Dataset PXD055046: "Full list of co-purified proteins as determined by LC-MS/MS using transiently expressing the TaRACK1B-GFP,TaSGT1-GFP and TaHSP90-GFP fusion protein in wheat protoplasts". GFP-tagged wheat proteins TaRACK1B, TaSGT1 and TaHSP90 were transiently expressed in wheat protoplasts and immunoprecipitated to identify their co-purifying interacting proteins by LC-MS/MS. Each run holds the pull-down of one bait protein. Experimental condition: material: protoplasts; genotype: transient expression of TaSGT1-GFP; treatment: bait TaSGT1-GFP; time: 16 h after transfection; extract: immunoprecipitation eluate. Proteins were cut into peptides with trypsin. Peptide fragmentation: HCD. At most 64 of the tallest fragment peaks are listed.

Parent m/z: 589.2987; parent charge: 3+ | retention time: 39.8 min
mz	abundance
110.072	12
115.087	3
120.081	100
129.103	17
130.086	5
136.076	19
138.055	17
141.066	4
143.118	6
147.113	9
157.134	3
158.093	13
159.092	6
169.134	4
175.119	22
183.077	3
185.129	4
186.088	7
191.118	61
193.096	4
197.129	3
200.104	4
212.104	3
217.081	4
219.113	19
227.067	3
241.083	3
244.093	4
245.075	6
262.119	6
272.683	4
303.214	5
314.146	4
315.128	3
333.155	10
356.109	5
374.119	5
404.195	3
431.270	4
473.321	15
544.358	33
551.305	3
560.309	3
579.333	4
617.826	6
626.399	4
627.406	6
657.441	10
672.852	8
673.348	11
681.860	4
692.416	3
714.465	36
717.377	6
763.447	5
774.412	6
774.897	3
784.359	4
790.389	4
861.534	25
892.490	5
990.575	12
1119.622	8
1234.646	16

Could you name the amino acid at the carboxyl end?
Arginine (R)

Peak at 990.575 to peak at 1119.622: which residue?
The two peaks differ by 129.047; this matches glutamate (E), residue mass 129.043.

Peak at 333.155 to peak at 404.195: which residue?
Peak-to-peak difference 71.040; matches alanine (A), residue mass 71.037.

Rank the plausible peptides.
AFNAQDEEFGIAGLKR
Estimated confidence: secure

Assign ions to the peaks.
y1 = 175.119; y2 = 303.214; y4 = 473.321; y5 = 544.358; y5^2 = 272.683; y6 = 657.441; y7 = 714.465; y8 = 861.534; y8^2 = 431.270; y9 = 990.575; y10 = 1119.622; y10^2 = 560.309; y11 = 1234.646; y11^2 = 617.826; y12^2 = 681.860; y13^2 = 717.377; b2 = 219.113; b3 = 333.155; b4 = 404.195; y1-NH3 = 158.093; y10-H2O^2 = 551.305; y12-H2O^2 = 672.852; y12-NH3^2 = 673.348; a2 = 191.118; int IA-CO = 157.134; int IA = 185.129; int NA = 186.088; int AQ = 200.104; int QD = 244.093; int FN = 262.119; int NAQ = 314.146; int AQD = 315.128; int DEE-H2O = 356.109; int DEE = 374.119; immonium F = 120.081

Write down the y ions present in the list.
y1, y2, y4, y5, y6, y7, y8, y9, y10, y11, y12 and y13.

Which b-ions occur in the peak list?
b2, b3 and b4.

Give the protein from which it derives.
Elongation factor 1-gamma 2 (CFC21_103782, A0A9R1N6N2), residues 118 to 133; the same sequence is also encoded elsewhere (other genes: 1).

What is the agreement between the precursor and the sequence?
The computed m/z is 589.3004; the error is therefore -3.0 ppm.